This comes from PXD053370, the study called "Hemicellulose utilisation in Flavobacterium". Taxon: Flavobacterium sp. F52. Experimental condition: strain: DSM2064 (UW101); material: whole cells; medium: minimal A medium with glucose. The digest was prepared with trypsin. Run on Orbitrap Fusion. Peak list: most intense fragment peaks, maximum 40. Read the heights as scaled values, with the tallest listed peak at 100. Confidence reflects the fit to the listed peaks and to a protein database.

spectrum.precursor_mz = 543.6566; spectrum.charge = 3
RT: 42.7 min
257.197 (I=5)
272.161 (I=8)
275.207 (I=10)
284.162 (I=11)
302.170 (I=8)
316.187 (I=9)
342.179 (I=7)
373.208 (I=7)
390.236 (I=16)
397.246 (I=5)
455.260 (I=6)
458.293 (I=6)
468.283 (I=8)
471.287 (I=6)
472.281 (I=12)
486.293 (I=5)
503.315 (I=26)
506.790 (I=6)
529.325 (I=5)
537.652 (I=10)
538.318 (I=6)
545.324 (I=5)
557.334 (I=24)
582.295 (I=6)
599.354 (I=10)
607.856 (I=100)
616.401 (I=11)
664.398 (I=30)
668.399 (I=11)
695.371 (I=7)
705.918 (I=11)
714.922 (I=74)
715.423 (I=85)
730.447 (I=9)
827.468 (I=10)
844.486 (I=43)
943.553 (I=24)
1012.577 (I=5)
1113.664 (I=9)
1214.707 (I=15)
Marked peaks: 257.197: y2-H2O, 272.161: int ITG, 275.207: y2, 284.162: b3-H2O, 302.170: b3, 316.187: int TIT, 342.179: int NNI, 373.208: y3-NH3, 390.236: y3, 397.246: b4-H2O, 455.260: int NNIL, 472.281: y8^2+, 486.293: y4-NH3, 503.315: y4, 537.652: parent-H2O^3+, 557.334: y10^2+, 607.856: y11^2+, 616.401: y5, 664.398: y12^2+, 668.399: b7-H2O, 705.918: y13-H2O^2+, 714.922: y13^2+, 715.423: y13^2+ isotope, 730.447: y6, 844.486: y7, 943.553: y8, 1113.664: y10, 1214.707: y11
Proposed peptide: SITITGLVNNILDKK (prob. 99%)
Formula: C72H129N19O23
Calculated mass: 1627.9509 Da
Error: -1.8 ppm
Explained intensity: 88%
Backbone bonds with an ion: 11 of 14
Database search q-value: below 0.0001
Neutral mass: 1627.948 Da
Residues the ladder does not order: S1-I2, G6-L7